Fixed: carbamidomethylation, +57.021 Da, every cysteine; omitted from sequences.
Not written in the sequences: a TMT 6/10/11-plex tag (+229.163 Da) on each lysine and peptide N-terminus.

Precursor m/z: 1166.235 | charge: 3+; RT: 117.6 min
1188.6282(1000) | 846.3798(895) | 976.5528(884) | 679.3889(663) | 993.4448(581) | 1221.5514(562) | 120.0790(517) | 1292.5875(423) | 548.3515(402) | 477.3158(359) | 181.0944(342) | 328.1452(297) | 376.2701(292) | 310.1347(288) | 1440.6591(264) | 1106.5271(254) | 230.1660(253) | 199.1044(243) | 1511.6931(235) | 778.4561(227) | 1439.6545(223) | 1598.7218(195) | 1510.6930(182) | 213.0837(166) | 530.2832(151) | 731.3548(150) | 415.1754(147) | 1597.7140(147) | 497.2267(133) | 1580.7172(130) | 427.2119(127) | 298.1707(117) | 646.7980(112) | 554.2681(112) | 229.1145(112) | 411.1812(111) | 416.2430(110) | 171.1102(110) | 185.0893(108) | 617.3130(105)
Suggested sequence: WNSNDFIDAFASPTEVEGVPDPTVMATK (0.99)
Modifications: only the fixed ones | Calculated mass: 3495.7274 Da | Intensity explained: 96% | Bond coverage: 19 of 27 | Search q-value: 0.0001 | From protein: Membrane-associated phosphatidylinositol transfer protein 1 (Pitpnm1, O35954) | Taxon: Mus musculus | Precursor neutral mass: 3495.683 Da
Peak assignments:
1188.6282: y9
846.3798: b5
976.5528: y7
679.3889: y4
993.4448: b6
1221.5514: b8
120.0790: F immonium
1292.5875: b9
548.3515: y3
477.3158: y2
181.0944: internal PT-H2O
328.1452: internal PTE
376.2701: y1
310.1347: internal PDP
1440.6591: b10 M+1
1106.5271: b7
230.1660: intact tag
199.1044: internal PT
1511.6931: b11 M+1
778.4561: y5
1439.6545: b10
1598.7218: b12 M+1
1510.6930: b11
213.0837: internal PD
530.2832: b2
731.3548: b4
415.1754: internal SPTE
1597.7140: b12
427.2119: internal PTEV
298.1707: internal PTV
229.1145: internal ID
411.1812: internal PDPT
416.2430: b1
171.1102: internal PT-CO
185.0893: internal SP
617.3130: b3

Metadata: Sampled organism(s): Mus musculus. The peptides result from digestion with trypsin. The instrument in this experiment was Orbitrap Exploris 240; ions were fragmented by HCD.